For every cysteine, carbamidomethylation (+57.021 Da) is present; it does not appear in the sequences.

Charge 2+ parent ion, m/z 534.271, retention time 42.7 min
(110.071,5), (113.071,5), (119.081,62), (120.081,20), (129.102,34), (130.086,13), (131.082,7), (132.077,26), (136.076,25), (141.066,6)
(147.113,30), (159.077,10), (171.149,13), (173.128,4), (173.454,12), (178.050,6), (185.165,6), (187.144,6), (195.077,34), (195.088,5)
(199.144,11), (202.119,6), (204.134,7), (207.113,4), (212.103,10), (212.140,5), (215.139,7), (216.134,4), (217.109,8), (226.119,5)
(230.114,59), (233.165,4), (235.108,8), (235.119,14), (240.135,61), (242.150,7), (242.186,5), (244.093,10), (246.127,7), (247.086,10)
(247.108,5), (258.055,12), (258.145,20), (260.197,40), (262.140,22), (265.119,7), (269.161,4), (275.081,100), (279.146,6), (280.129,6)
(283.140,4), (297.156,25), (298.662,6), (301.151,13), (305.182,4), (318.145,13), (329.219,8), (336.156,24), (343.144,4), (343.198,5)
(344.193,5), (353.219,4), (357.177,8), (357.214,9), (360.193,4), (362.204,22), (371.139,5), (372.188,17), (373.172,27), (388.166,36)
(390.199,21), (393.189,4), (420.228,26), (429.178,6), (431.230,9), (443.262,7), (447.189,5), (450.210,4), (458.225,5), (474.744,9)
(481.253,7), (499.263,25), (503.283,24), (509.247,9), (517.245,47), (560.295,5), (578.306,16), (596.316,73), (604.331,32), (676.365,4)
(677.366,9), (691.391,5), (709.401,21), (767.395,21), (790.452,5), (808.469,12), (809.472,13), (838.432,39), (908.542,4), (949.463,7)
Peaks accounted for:
147.113 → y1
262.140 → y2
390.199 → y3
503.283 → y4
604.331 → y5
767.395 → y6
838.432 → y7
230.114 → b2
301.151 → b3
129.102 → y1-18
130.086 → y1-17
372.188 → y3-18
373.172 → y3-17
949.463 → y8-17
474.744 → y8-18^2
212.103 → b2-18
283.140 → b3-18
447.189 → b4-17
202.119 → a2
318.145 → internal AYT-18
336.156 → internal AYT
343.198 → internal TLQ
357.177 → internal LQD
458.225 → internal TLQD
136.076 → imm Y
Best hit: TQAYTLQDK (0.99)
Modifications: none; Formula: C46H74N12O17; Theoretical neutral mass: 1066.5295 Da; Matched intensity: 31%; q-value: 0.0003; Protein: Uracil phosphoribosyltransferase (upp, Q8RG35); Protein positions: 61-69; Precursor neutral mass: 1066.527 Da; Residues whose order the peaks leave open: T1-Q2

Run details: Sample species: Fusobacterium nucleatum subsp. nucleatum ATCC 23726. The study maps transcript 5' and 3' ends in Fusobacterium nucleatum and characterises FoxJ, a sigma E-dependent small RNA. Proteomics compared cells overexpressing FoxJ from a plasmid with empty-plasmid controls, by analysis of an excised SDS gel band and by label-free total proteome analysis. Sample conditions: strain: ATCC 23726; material: cells; genome: NZ_CP028109.1. The protease used was trypsin. Acquired on Orbitrap Fusion with HCD.